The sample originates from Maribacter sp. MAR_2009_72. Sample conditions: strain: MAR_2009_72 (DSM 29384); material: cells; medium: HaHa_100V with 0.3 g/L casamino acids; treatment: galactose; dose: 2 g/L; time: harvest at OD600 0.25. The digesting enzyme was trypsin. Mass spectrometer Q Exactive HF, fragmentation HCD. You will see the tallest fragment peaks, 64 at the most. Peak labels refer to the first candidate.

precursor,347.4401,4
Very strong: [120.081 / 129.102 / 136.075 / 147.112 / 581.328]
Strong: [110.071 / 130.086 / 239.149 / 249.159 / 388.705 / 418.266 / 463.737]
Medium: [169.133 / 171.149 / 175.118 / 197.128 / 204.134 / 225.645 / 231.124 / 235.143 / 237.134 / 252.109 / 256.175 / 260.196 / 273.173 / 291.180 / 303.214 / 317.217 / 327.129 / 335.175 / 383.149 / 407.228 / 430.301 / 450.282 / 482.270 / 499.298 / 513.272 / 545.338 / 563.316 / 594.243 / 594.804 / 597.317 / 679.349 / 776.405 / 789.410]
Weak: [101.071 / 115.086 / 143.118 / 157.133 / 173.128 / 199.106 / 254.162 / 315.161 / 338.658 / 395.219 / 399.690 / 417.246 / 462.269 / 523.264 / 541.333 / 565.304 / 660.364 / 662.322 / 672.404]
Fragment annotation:
m/z 147.112: y1
m/z 545.338: y4
m/z 273.173: y4++
m/z 660.364: y5
m/z 789.410: y6
m/z 463.737: y7++
m/z 513.272: y8++
m/z 594.804: y9++
m/z 129.102: y1-H2O
m/z 130.086: y1-NH3
m/z 171.149: a2
m/z 110.071: Imm-H
m/z 136.075: Imm-Y
ID: VVYVHEDIREK (confident)
Mods: none; Formula: C62H99N17O19; Theoretical neutral mass: 1385.7303 Da; Error: +0.7 ppm; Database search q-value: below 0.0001; Observed mass: 1385.731 Da; Order not shown by the fragments: I8-E10